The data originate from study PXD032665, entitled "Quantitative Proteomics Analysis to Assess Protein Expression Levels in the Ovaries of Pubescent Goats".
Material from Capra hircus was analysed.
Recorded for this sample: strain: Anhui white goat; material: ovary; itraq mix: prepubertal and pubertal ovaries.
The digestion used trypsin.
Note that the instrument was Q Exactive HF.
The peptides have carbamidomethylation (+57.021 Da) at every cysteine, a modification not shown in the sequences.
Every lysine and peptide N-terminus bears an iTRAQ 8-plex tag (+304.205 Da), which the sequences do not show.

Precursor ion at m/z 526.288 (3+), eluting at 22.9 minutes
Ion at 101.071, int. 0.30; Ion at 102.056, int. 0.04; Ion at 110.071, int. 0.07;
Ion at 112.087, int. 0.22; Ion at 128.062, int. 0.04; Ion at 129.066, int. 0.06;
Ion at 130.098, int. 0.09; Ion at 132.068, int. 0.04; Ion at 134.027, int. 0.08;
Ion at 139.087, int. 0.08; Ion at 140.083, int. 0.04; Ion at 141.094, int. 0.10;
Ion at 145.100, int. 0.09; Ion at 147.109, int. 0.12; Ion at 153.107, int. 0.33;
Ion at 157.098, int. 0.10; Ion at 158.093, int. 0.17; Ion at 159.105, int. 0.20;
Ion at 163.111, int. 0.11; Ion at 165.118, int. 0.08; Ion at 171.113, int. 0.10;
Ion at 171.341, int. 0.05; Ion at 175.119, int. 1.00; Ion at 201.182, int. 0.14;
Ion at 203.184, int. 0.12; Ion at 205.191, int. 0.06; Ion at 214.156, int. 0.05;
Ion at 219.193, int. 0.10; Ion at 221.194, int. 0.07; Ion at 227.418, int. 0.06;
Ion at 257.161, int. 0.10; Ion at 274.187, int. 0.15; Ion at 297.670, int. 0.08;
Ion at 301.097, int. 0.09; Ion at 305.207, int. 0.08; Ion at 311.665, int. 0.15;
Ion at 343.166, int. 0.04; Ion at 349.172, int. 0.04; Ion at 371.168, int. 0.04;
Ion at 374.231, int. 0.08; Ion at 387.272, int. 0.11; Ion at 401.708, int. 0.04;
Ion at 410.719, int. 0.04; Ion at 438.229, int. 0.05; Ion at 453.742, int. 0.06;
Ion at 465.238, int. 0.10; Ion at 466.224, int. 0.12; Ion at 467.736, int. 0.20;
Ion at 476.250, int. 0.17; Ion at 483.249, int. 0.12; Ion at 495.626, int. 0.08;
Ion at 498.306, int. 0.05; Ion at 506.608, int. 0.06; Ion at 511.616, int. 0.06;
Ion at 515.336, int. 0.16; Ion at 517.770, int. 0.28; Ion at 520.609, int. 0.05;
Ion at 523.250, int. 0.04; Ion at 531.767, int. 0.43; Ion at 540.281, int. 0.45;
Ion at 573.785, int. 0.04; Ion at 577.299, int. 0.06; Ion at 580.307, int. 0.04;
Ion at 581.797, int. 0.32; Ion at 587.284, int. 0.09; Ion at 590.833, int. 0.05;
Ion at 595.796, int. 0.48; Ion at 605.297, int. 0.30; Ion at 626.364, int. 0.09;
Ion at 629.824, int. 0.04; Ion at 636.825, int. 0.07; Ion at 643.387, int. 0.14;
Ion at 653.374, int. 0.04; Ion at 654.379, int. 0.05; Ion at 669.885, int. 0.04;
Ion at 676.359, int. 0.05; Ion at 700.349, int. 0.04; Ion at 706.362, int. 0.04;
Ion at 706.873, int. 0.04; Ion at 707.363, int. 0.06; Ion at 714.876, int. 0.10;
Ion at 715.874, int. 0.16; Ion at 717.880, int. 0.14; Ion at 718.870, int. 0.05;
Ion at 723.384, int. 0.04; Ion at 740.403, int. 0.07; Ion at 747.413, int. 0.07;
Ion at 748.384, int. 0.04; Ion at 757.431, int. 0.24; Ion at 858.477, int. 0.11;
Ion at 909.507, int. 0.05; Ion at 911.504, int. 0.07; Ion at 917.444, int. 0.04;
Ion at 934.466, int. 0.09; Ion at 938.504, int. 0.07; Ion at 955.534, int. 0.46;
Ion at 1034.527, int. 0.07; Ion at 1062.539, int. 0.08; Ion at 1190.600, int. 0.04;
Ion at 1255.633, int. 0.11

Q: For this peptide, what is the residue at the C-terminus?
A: The residue is arginine (R).

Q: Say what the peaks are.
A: 101.071 immonium Q, 112.087 immonium R-NH3, 158.093 y(1)-NH3, 175.119 y(1), 257.161 y(2)-NH3, 274.187 y(2), 311.665 b(2)(2+), 371.168 int. NQQ, 387.272 y(3), 401.708 b(4)-H2O(2+), 410.719 b(4)(2+), 465.238 b(1), 467.736 b(5)(2+), 498.306 y(4)-NH3, 515.336 y(4), 520.609 parent-NH3(3+), 523.250 b(6)-NH3(2+), 531.767 b(6)(2+), 587.284 b(7)-NH3(2+), 595.796 b(7)(2+), 605.297 b(2)-NH3, 626.364 y(5)-NH3, 643.387 y(5), 740.403 y(6)-NH3, 757.431 y(6), 858.477 y(7), 917.444 b(5)-NH3, 934.466 b(5), 938.504 y(8)-NH3, 955.534 y(8), 1034.527 a(6), 1062.539 b(6), 1190.600 b(7)

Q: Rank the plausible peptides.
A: CR[Deamidated]PTNQQIVR 90%